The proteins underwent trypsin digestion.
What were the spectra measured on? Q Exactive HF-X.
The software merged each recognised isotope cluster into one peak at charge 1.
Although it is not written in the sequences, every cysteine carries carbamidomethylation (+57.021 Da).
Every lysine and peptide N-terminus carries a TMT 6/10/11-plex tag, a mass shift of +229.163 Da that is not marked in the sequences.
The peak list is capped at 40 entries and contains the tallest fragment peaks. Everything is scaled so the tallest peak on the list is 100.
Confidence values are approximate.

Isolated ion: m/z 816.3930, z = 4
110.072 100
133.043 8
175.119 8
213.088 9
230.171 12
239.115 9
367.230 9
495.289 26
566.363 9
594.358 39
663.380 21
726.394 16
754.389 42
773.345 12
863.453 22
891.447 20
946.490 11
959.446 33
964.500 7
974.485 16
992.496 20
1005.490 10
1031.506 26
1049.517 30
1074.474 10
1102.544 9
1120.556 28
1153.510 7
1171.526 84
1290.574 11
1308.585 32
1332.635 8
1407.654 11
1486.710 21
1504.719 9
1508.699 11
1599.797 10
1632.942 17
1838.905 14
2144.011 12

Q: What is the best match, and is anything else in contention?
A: HGAVCHTGAPDATLHTVHPDSVSSSYSSR
Confidence: 99%

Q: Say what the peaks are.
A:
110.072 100 imm(H)
133.043 8 imm(C(cam))
175.119 8 y1
213.088 9 PD internal
230.171 12 intact tag
239.115 9 HT internal
367.230 9 b1
495.289 26 b3
566.363 9 a4
594.358 39 b4
663.380 21 n/a
726.394 16 a5
754.389 42 b5
773.345 12 y7
863.453 22 a6
891.447 20 b6
946.490 11 n/a
959.446 33 y9
964.500 7 a7
974.485 16 b7-H2O
992.496 20 b7
1005.490 10 n/a
1031.506 26 b8-H2O
1049.517 30 b8
1074.474 10 y10
1102.544 9 b9-H2O
1120.556 28 b9
1153.510 7 y11-H2O
1171.526 84 y11
1290.574 11 y12-H2O
1308.585 32 y12
1332.635 8 b11
1407.654 11 y13
1486.710 21 b13-H2O
1504.719 9 b13
1508.699 11 y14
1599.797 10 b14-H2O
1632.942 17 n/a
1838.905 14 n/a
2144.011 12 n/a

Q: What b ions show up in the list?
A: b1, b3, b4, b5, b6, b7, b8, b9, b11 and b13.

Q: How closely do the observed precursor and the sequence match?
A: The theoretical value, m/z 816.3929, yields a relative error of +0.1 ppm.

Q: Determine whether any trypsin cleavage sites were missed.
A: No, none.